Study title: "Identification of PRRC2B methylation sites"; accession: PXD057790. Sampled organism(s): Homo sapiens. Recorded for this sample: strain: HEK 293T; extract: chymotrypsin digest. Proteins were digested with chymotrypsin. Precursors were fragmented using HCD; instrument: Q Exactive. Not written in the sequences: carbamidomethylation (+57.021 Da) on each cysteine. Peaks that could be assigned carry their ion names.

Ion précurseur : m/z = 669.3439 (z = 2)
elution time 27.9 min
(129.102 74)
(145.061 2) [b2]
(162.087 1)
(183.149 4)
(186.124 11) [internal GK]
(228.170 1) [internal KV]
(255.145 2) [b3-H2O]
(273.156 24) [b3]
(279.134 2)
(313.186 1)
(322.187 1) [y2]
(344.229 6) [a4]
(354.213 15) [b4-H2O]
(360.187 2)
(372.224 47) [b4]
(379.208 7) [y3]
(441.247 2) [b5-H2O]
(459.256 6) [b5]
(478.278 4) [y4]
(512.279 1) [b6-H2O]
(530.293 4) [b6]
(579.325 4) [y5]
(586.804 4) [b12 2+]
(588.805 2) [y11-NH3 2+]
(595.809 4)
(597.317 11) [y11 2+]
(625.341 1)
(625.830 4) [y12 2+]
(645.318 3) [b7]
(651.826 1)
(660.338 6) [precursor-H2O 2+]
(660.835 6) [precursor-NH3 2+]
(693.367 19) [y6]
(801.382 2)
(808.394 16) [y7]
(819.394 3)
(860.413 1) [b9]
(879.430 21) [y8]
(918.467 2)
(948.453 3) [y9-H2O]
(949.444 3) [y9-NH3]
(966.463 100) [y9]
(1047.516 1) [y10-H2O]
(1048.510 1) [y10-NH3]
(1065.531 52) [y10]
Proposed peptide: SGKVSADNTVGRF
Probability: 99%
Chemical formula: C56H92N18O20
Theoretical neutral mass: 1336.6735 Da
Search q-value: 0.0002
Protein match: Eukaryotic translation initiation factor 3 subunit F (EIF3F, O00303)
Protein positions: 295-307
Measured neutral mass: 1336.673 Da